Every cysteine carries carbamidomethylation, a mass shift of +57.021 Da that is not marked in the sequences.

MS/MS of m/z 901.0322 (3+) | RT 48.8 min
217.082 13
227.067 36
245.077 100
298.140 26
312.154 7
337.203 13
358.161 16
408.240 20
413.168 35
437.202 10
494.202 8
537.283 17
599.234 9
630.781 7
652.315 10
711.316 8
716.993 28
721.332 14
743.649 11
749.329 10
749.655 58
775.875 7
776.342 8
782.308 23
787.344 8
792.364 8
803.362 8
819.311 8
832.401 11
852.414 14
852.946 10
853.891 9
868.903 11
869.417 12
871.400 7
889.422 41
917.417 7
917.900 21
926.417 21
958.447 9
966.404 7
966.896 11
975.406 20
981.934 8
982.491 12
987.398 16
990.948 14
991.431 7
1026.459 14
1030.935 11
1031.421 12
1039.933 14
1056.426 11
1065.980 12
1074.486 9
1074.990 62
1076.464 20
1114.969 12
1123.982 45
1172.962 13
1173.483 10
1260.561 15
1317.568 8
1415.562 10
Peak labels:
217.082	a2
227.067	b2-H2O
245.077	b2
298.140	int. PAE
337.203	y3
358.161	b3
408.240	y4
437.202	b4-H2O
494.202	y9++
537.283	y5
652.315	y6
721.332	y7-H3PO4
792.364	y8-H3PO4
819.311	y7
889.422	y9-H3PO4
917.900	y17-H3PO4++
987.398	y9
1056.426	y10-H3PO4
1415.562	y13-H3PO4
First choice: EDLPAENGETK(+4)TEES(ph)PAS(ph)DEAGEK(+4)
Posterior probability: 95%
Not ruled out: none close
Calculated monoisotopic mass: 2700.0816 Da | Precursor error: -2.5 ppm | Explained intensity: 37% | Bond coverage: 8 of 23 | Protein match: Non-histone chromosomal protein HMG-14 (HMGN1, P05114) | Taxon: Homo sapiens | Order not fixed by the main ion series: E1-D2, P4-S15, P16-A17, G22-K24

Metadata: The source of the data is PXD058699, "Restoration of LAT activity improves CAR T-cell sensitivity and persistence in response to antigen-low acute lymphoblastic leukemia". The sample was obtained from Homo sapiens. Conditions of this sample: strain: Jurkat (CD22BBz CAR clone) co-incubated with NALM6; material: cells; time: 15 min co-incubation; extract: phosphopeptides (TiO2 and Fe-NTA enrichment); fraction: high pH fraction 6. Digested with trypsin. The spectra come from Q Exactive HF-X, and fragmentation was by HCD.